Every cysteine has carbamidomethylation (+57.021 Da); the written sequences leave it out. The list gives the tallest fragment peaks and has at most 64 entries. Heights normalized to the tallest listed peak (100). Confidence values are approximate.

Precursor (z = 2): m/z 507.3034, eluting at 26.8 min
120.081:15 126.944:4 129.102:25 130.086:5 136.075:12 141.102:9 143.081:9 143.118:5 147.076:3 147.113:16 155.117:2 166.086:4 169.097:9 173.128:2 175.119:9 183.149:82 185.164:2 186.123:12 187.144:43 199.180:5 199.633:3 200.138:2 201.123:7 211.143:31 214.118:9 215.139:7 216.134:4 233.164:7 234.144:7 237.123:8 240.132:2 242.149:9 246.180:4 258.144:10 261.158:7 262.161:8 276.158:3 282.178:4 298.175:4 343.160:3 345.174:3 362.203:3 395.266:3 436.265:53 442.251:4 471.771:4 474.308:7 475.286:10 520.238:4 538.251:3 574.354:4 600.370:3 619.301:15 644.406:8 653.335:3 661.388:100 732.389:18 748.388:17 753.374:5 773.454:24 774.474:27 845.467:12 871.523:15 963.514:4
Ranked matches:
  AAPISVLQSK, high, 99%
Calculated monoisotopic mass: 1012.5917 Da
Cleavages seen: 8 of 9
Neutral mass: 1012.592 Da
Order not fixed by the main ion series: none
Fragment assignments:
120.081 15 ?
126.944 4 ?
129.102 25 y1-H2O
130.086 5 y1-NH3
136.075 12 ?
141.102 9 ?
143.081 9 b2
143.118 5 ?
147.076 3 ?
147.113 16 y1
155.117 2 ?
166.086 4 ?
169.097 9 ?
173.128 2 ?
175.119 9 ?
183.149 82 ?
185.164 2 ?
186.123 12 ?
187.144 43 ?
199.180 5 ?
199.633 3 ?
200.138 2 ?
201.123 7 ?
211.143 31 ?
214.118 9 ?
215.139 7 ?
216.134 4 y2-H2O
233.164 7 ?
234.144 7 y2
237.123 8 ?
240.132 2 b3
242.149 9 ?
246.180 4 ?
258.144 10 ?
261.158 7 ?
262.161 8 ?
276.158 3 ?
282.178 4 int API
298.175 4 int PIS
343.160 3 ?
345.174 3 y3-NH3
362.203 3 y3
395.266 3 ?
436.265 53 y8^2
442.251 4 ?
471.771 4 ?
474.308 7 ?
475.286 10 y4
520.238 4 ?
538.251 3 ?
574.354 4 y5
600.370 3 ?
619.301 15 ?
644.406 8 ?
653.335 3 ?
661.388 100 y6
732.389 18 ?
748.388 17 ?
753.374 5 ?
773.454 24 ?
774.474 27 y7
845.467 12 ?
871.523 15 y8
963.514 4 ?

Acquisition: The protein sample was treated with trypsin for digestion. The fragments were produced by HCD.